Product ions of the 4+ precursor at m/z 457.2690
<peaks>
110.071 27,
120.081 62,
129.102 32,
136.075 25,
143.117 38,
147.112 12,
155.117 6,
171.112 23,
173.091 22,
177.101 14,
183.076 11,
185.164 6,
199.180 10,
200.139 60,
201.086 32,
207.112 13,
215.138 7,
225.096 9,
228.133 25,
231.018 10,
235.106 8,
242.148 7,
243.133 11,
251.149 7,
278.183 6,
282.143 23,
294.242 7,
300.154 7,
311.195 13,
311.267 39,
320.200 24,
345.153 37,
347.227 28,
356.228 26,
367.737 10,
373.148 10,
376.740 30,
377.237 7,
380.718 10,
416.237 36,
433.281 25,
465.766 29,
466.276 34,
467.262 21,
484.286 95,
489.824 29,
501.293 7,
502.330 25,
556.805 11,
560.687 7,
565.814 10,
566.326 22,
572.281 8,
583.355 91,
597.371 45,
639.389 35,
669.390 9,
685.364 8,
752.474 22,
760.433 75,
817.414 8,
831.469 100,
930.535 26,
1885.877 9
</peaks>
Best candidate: VVRQ[Deamidated]VLEAVAYLHSLK [98%]
Mods: deamidation on Q4
Chemical formula: C84H140N22O23
Calculated monoisotopic mass: 1825.0462 Da
Precursor mass error: +0.4 ppm
Cleavages seen: 10 of 15
Protein: CaM kinase-like vesicle-associated protein (CAMKV, Q8NCB2)
Taxon: Homo sapiens
Neutral mass: 1825.047 Da
Residues the ladder does not order: V1-Q4, L12-H13, S14-L15
What each peak is: imm. H (110.071), y1-H2O (129.102), imm. Y (136.075), internal-AV-CO (143.117), y1 (147.112), internal-AV (171.112), internal-EA-CO (173.091), internal-EA-H2O (183.076), internal-EA (201.086), internal-AY-CO (207.112), internal-LE-CO (215.138), internal-HS (225.096), internal-AY (235.106), internal-AVA (242.148), internal-LE (243.133), internal-LH (251.149), internal-EAV-H2O (282.143), internal-EAV (300.154), y3 (347.227), y6²⁺ (380.718), y7²⁺ (416.237), y8²⁺ (465.766), b4-H2O (466.276), b4-NH3 (467.262), b4 (484.286), y9²⁺ (501.293), y10-H2O²⁺ (556.805), y10²⁺ (565.814), b5-NH3 (566.326), b5 (583.355), y5 (597.371), y6 (760.433), y7 (831.469), y8 (930.535)

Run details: The analysed material came from Homo sapiens. Ion dissociation was performed by HCD.